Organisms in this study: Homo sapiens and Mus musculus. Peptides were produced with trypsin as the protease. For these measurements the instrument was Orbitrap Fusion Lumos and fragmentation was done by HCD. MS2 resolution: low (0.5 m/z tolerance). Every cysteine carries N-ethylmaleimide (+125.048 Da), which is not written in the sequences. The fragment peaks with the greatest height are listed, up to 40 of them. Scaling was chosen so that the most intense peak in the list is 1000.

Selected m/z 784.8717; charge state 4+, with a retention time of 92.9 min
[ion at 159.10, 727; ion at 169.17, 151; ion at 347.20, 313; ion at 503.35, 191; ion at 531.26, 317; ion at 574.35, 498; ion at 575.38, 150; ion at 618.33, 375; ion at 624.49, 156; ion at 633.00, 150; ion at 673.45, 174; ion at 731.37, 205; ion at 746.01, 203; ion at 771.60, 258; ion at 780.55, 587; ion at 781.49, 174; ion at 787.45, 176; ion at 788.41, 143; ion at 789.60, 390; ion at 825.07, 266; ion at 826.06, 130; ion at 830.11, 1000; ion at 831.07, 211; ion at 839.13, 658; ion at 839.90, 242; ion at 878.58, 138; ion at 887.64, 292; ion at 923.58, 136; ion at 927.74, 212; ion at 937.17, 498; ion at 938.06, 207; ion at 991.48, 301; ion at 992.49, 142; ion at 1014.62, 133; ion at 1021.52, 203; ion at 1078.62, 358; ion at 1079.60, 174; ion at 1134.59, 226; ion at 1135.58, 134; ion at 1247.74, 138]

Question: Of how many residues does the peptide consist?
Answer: It contains 29 residues.

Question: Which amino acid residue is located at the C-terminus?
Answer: K, that is, lysine.

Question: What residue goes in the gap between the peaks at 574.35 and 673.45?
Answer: Delta = 99.10; match: valine (V) (residue mass 99.07).

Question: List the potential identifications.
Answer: SCHGWVLGEHGDSSVPVWSGM[+15.9949]NVAGVSLK (99%)

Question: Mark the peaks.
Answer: b15-H2O++ (830.11), imm W (159.10), b15++ (839.13), y6 (574.35), b17++ (937.17), b14++ (789.60), y11 (1078.62), y3 (347.20), y10 (991.48), b16++ (887.64), y15-H2O++ (771.60), y14++ (731.37), b13++ (746.01), y5 (503.35), y8 (787.45), y11 iso1 (1079.60), y7 (673.45), y12++ (633.00), y6 iso1 (575.38), y10 iso1 (992.49), b16-H2O++ (878.58)

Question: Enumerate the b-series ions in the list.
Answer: b13, b14, b15, b16 and b17.

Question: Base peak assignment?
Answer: The m/z 830.11 peak is b15-H2O++, meaning the first 15 residues (SCHGWVLGEHGDSSV), charge 2+ after loss of water.

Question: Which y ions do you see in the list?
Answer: y3, y5, y6, y7, y8, y10, y11, y12 and y14.